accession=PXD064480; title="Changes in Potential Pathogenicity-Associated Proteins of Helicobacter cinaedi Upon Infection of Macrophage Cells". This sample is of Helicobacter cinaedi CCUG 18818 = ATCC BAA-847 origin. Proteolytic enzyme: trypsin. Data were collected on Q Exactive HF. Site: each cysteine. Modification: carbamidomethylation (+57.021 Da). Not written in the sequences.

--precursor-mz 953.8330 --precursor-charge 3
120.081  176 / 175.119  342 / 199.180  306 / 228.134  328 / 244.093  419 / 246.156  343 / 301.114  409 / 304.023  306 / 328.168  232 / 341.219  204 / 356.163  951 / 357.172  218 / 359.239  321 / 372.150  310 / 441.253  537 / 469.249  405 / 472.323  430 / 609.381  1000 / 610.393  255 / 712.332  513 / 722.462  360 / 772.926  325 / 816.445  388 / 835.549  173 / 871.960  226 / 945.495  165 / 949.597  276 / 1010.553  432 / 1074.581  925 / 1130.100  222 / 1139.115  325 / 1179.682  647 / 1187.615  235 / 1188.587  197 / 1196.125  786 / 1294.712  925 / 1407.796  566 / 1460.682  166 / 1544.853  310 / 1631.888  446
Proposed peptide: [Gln->pyro-Glu]-QMLINEGAIFQSHLDTENLIHLIAR
Probability: 99%
Mods: cyclisation to pyroglutamate on the N-terminus; Formula: C127H203N35O38S; Error: +0.8 ppm; Species: Helicobacter cinaedi
Annotated peaks: 175.119 -> y(1); 246.156 -> y(2); 359.239 -> y(3); 472.323 -> y(4); 609.381 -> y(5); 722.462 -> y(6); 835.549 -> y(7); 949.597 -> y(8); 1179.682 -> y(10); 1294.712 -> y(11); 1407.796 -> y(12); 1544.853 -> y(13); 772.926 -> y(13)++; 1631.888 -> y(14); 816.445 -> y(14)++; 1010.553 -> y(17)++; 1074.581 -> y(19)++; 1196.125 -> y(21)++; 356.163 -> b(3); 469.249 -> b(4); 712.332 -> b(6); 871.960 -> y(15)-NH3++; 945.495 -> y(16)-NH3++; 1130.100 -> y(20)-H2O++; 1187.615 -> y(21)-NH3++; 328.168 -> a(3); 441.253 -> a(4); 228.134 -> internal IN; 244.093 -> internal NE; 301.114 -> internal NEG; 341.219 -> internal LIN; 372.150 -> internal NEGA; 120.081 -> imm(F)